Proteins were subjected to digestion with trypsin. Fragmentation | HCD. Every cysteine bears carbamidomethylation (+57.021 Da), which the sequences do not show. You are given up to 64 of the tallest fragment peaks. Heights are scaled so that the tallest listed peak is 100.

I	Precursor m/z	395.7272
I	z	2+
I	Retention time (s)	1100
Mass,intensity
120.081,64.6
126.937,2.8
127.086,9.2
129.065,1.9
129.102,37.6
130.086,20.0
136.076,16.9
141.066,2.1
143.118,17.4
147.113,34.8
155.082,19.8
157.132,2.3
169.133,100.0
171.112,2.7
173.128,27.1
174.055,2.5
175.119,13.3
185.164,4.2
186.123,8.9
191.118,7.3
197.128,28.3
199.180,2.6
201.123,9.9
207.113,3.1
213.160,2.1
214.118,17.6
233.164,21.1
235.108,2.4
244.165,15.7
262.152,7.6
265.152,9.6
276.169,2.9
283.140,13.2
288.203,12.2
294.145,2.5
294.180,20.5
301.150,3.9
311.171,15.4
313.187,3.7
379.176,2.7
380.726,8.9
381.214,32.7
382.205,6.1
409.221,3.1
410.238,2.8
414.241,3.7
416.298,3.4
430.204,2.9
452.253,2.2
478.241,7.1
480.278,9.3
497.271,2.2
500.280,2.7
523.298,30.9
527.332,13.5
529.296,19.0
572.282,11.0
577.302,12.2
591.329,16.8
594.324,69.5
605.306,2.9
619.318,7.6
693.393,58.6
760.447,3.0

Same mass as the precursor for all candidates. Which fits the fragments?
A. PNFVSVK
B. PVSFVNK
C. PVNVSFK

Candidate C. Matched b and y ions per candidate: 2 for A, 4 for B and 10 for C.

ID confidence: 0.99
What each peak is:
a2+ 169.133
y5+ 594.324
imm(F) 120.081
y6+ 693.393
y1-H2O+ 129.102
y1+ 147.113
y3+ 381.214
b2+ 197.128
y2+ 294.180
y1-NH3+ 130.086
int. VN 214.118
b3+ 311.171
int. NVS-H2O 283.140
y5-NH3+ 577.302
y4+ 480.278
int. VN-CO 186.123
int. NVS 301.150
int. VNV 313.187
int. SF-CO 207.113
y2-H2O+ 276.169
b4+ 410.238
b3-NH3+ 294.145
int. SF 235.108
b5+ 497.271